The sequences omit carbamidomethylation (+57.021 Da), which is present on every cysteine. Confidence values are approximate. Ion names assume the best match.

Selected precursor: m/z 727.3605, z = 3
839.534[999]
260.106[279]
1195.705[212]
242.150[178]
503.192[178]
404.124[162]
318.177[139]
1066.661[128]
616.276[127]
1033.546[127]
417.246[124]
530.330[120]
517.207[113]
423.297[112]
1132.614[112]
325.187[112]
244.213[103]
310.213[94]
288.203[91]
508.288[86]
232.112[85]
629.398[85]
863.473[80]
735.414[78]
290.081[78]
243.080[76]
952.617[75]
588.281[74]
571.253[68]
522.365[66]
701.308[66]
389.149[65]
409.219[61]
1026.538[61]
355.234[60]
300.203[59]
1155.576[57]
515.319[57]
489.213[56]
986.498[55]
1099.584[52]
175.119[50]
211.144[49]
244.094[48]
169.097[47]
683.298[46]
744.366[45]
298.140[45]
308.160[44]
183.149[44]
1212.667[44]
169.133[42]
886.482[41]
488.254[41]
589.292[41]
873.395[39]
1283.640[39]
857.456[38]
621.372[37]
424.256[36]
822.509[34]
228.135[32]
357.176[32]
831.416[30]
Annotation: y1 +R = 175.119, y3 +SF = 409.219, y4 +V = 508.288, y5 +I = 621.372, y6 +N = 735.414, y7 +Q = 863.473, y8 +Y = 1026.538, y9 +E = 1155.576, y10 +Q = 1283.640, b2 +EN = 244.094, b6 = 701.308, b6-H2O = 683.298
Assignment: ENKDDVPVQEYQNIVSFR (90%)
Modified residues: none
Calculated mass: 2179.0546 Da
Mass error: +2.3 ppm
Species: Entamoeba histolytica
Neutral mass: 2179.060 Da
Order not fixed by the main ion series: E1-N2, K3-V6, P7-V8, S16-F17
Probably mixed in: VCENIPIVLVGNK [z=2] - b2 = 260.106, y3 = 318.177, b3 = 389.149, y4 = 417.246, b4 = 503.192, y5 = 530.330, b5 = 616.276, y6 = 629.398, y8 = 839.534, y9 = 952.617, y10 = 1066.661, y11 = 1195.705

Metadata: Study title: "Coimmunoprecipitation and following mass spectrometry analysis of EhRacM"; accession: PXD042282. The sample was prepared from Entamoeba histolytica HM-1:IMSS. The digest was prepared with trypsin. Instrument of acquisition: Orbitrap Fusion Lumos.